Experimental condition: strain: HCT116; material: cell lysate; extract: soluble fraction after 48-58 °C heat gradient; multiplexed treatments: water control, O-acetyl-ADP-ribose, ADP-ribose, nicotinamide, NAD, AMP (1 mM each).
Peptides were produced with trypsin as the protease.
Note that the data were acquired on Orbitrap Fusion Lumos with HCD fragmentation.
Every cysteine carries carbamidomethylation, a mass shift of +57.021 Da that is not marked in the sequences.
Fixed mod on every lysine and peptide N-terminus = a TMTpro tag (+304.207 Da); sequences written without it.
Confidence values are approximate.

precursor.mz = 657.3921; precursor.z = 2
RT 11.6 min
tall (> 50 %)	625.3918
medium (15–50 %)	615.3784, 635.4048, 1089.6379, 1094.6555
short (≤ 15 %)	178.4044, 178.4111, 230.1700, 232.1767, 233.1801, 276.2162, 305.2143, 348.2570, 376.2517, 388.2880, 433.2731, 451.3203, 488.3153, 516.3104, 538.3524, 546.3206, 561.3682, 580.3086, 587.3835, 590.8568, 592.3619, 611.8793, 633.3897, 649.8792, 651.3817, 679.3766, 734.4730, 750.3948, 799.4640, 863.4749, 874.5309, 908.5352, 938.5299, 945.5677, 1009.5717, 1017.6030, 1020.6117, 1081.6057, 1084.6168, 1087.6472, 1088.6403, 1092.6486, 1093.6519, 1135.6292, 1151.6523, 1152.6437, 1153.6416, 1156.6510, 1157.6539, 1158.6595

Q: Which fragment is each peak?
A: 305.21 is cleaved tag; 348.26 is a1; 376.25 is b1; 433.27 is b2; 451.32 is y1; 516.31 is b3-CH4SO; 538.35 is y2; 580.31 is b3; 615.38 is b4-CH4SO; 625.39 is p-CH4SO 2+; 635.40 is y3; 651.38 is a4; 679.38 is b4; 734.47 is y4; 799.46 is b6-CH4SO; 874.53 is y6-CH4SO; 938.53 is y6

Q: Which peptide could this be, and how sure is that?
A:
- AGM(ox)VPSK, probability 99%

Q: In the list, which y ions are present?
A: y1, y2, y3, y4 and y6.